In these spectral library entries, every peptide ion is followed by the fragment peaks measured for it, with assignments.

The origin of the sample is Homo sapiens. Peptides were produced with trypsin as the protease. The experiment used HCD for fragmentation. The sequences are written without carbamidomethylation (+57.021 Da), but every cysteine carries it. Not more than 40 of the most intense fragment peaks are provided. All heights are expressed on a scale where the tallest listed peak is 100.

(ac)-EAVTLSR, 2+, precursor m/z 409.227
110.07 = 2
129.10 = 3
143.12 = 19 (int. AV-CO)
144.07 = 17 (a1)
158.09 = 2 (y1-NH3)
171.11 = 7 (int. AV)
172.06 = 43 (b1)
173.13 = 2 (int. VT-CO)
175.12 = 10 (y1)
187.15 = 4 (int. TL-CO)
201.12 = 4 (int. VT)
213.12 = 3
215.14 = 2 (int. TL)
243.10 = 30 (b2)
245.13 = 7 (y2-NH3)
249.10 = 2
254.15 = 2 (int. AVT-H2O)
262.15 = 9 (y2)
266.13 = 2
272.16 = 3 (int. AVT)
279.17 = 2 (y5-H2O²⁺)
314.17 = 3 (a3)
314.69 = 5 (y6-H2O²⁺)
342.17 = 3 (b3)
358.21 = 2 (y3-NH3)
361.20 = 2
375.24 = 17 (y3)
379.21 = 4
400.22 = 2 (prec-H2O²⁺)
432.26 = 4
458.28 = 3 (y4-H2O)
459.26 = 3 (y4-NH3)
476.28 = 100 (y4)
486.27 = 1
557.34 = 3 (y5-H2O)
575.35 = 28 (y5)
628.39 = 3 (y6-H2O)
629.37 = 2
646.39 = 46 (y6)
714.32 = 2
Confidence: 99%

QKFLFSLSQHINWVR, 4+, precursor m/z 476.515
110.07 = 24 (immonium H)
120.08 = 100 (immonium F)
129.10 = 21
143.12 = 13
159.09 = 8 (immonium W)
171.11 = 9
173.13 = 30 (int. SL-CO)
175.12 = 26 (y1)
201.12 = 10 (int. SL)
236.16 = 7
240.13 = 16 (b2-NH3)
244.17 = 25
249.10 = 10
309.69 = 17
353.16 = 12 (int. SQH)
369.19 = 10
387.20 = 18 (b3-NH3)
412.73 = 32 (y6²⁺)
433.21 = 8
460.27 = 9
467.76 = 15 (b8-NH3²⁺)
472.29 = 10
496.26 = 10
500.29 = 16 (b4-NH3)
506.28 = 9
520.28 = 34 (y8²⁺)
557.28 = 7 (y4-NH3)
574.31 = 57 (y4)
576.82 = 13 (y9²⁺)
620.33 = 23 (y10²⁺)
680.83 = 12
681.33 = 12
687.39 = 51 (y5)
690.86 = 12
746.37 = 11
754.89 = 8
811.93 = 8
824.45 = 46 (y6)
952.51 = 9 (y7)
1039.55 = 14 (y8)
Confidence: 99%